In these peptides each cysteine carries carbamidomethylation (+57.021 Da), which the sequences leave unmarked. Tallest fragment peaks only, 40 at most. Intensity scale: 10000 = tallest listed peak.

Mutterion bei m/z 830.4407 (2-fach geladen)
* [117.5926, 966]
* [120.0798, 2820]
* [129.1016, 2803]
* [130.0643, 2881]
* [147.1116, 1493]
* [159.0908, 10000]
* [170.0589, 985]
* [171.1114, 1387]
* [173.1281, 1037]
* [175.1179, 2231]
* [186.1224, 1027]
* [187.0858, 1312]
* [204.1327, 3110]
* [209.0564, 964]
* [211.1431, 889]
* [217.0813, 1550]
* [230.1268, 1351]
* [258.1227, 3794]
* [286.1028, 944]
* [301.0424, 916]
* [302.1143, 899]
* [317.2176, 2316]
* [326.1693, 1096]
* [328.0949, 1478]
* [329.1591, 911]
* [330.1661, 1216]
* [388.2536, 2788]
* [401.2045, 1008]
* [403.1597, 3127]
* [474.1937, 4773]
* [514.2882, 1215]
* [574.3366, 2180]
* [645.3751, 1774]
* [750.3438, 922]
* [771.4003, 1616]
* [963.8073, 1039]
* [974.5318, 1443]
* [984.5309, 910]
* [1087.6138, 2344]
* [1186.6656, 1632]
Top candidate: TDWAVLTEVAWALGK, probability 99%
Modifications: none
Calculated mass: 1658.8668 Da
Precursor error: +0.0 ppm
Explained intensity: 71%
Bond coverage: 11 of 14
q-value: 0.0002
Order not shown by the fragments: T1-D2, T7-V9
Peak labels: 147.1116 (y1) | 204.1327 (y2) | 317.2176 (y3) | 388.2536 (y4) | 574.3366 (y5) | 645.3751 (y6) | 974.5318 (y9) | 1087.6138 (y10) | 1186.6656 (y11) | 217.0813 (b2) | 403.1597 (b3) | 474.1937 (b4) | 129.1016 (y1-H2O) | 186.1224 (y2-H2O) | 771.4003 (y14-NH3²⁺) | 171.1114 (internal AV) | 230.1268 (internal WA-CO) | 258.1227 (internal WA) | 302.1143 (internal DW) | 329.1591 (internal AWA) | 330.1661 (internal TEV) | 401.2045 (internal TEVA) | 159.0908 (imm(W))

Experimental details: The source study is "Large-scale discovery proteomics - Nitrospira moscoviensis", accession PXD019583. The analysed material came from Nitrospira moscoviensis. Sample conditions: run type: fraction series; strain: M-1; genome: NZ_CP011801.1; material: cells; medium: NOB mineral salts medium with nitrite; setting: membrane bioreactor, steady state; extract: soluble protein fraction, high pH reversed-phase fractionated; fraction: high pH fraction 7. The protease used was trypsin. Measured on Q Exactive.